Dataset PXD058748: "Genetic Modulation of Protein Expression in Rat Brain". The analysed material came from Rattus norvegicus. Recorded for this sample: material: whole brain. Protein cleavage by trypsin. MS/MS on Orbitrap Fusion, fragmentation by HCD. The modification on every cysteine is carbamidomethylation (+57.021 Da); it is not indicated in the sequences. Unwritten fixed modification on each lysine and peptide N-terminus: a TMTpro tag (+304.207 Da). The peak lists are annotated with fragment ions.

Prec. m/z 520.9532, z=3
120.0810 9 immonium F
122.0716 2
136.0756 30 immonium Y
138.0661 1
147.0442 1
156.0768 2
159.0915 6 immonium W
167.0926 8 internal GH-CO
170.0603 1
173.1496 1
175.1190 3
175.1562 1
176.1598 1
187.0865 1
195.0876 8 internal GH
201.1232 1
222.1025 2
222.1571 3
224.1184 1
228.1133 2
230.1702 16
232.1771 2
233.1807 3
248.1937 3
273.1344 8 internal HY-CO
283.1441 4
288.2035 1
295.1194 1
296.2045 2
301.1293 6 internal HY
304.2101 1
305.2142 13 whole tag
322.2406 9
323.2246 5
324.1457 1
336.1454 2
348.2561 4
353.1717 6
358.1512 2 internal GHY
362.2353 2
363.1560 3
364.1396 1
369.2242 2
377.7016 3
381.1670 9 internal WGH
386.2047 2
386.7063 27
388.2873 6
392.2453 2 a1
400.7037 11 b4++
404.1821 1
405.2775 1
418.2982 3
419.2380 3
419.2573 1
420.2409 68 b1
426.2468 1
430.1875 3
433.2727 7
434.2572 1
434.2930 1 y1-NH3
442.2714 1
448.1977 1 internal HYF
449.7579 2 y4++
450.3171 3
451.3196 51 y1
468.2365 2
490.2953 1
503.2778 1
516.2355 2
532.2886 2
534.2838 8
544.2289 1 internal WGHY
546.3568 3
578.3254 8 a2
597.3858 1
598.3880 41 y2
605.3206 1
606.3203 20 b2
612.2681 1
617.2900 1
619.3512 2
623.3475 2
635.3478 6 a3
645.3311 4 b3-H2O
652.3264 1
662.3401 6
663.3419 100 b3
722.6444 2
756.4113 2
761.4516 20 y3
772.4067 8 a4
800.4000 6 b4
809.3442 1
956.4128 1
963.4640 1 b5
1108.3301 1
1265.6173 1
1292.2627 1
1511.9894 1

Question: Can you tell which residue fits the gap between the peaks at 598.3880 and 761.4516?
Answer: Subtraction gives 163.0636, which matches the residue mass of tyrosine (Y) (163.0633).

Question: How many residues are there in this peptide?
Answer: Its length is 7 residues.

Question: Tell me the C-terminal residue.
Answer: K, lysine.

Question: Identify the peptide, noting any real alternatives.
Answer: DWGHYFK
Estimated confidence: confident

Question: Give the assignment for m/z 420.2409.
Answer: The identity of the m/z 420.2409 peak is b1: the first residue (D), charge 1+.

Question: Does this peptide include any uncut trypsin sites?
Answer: Count: 0.